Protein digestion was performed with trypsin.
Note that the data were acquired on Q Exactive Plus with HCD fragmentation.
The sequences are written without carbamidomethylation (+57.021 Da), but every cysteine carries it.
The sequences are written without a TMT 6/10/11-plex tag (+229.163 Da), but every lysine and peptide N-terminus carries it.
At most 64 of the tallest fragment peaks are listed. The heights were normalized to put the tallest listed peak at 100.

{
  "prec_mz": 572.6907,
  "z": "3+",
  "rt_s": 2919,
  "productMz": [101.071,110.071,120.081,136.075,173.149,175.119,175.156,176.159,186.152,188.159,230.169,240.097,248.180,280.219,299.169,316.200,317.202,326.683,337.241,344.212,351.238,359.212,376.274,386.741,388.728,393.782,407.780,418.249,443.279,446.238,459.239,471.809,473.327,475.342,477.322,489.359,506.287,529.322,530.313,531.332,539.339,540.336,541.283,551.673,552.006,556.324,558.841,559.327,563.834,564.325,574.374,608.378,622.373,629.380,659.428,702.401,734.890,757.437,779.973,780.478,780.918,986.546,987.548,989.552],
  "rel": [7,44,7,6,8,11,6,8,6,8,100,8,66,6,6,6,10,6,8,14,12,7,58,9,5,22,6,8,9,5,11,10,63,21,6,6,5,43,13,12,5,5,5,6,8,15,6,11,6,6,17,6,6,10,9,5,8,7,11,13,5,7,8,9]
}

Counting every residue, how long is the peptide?
9 residues long.

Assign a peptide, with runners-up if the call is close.
KNIQDSVPK
P(correct): 98%
Runners-up: none

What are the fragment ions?
101.07 [immonium Q], 230.17 [cleaved tag], 351.24 [b2^2], 376.27 [y1], 407.78 [b3^2], 471.81 [b4^2], 473.33 [y2], 529.32 [b5^2], 563.83 [b6-H2O^2], 564.33 [b6-NH3^2], 622.37 [b7^2], 659.43 [y4]

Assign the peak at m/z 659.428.
What appears at m/z 659.428 is y4, namely the last 4 residues (SVPK), charge 1+.

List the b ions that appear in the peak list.
b2, b3, b4, b5 and b7.